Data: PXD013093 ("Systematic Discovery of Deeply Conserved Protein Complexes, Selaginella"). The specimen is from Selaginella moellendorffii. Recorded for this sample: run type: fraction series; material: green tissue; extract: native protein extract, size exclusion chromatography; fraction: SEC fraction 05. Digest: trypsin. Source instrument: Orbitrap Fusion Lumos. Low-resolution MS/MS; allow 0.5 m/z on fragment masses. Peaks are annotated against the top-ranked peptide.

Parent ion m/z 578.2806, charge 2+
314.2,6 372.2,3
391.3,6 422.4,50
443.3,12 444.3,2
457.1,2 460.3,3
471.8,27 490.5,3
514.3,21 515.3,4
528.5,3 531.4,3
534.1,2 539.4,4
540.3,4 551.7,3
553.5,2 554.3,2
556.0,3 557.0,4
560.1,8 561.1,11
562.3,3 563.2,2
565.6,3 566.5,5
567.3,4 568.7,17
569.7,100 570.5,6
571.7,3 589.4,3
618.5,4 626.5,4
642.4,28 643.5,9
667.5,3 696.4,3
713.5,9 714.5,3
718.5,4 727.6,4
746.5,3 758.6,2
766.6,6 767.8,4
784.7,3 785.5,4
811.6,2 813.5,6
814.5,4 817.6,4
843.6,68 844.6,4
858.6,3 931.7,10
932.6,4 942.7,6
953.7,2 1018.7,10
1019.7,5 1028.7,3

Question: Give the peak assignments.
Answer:
460.3  y3
589.4  y4
718.5  y5
817.6  y6
931.7  y7
1018.7  y8
696.4  b6
443.3  y3-NH3
569.7  prec-H2O++
444.3  y3-NH3 iso1
932.6  y7 iso1
1019.7  y8 iso1

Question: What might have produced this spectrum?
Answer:
1. HSNVEEWVR - 0.99

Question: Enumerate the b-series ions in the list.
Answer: b6.

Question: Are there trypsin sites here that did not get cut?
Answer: There are none.

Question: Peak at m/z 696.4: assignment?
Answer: The peak at m/z 696.4 comes from b6, that is, the first 6 residues (HSNVEE), charge 1+.

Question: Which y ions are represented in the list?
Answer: y3, y4, y5, y6, y7 and y8.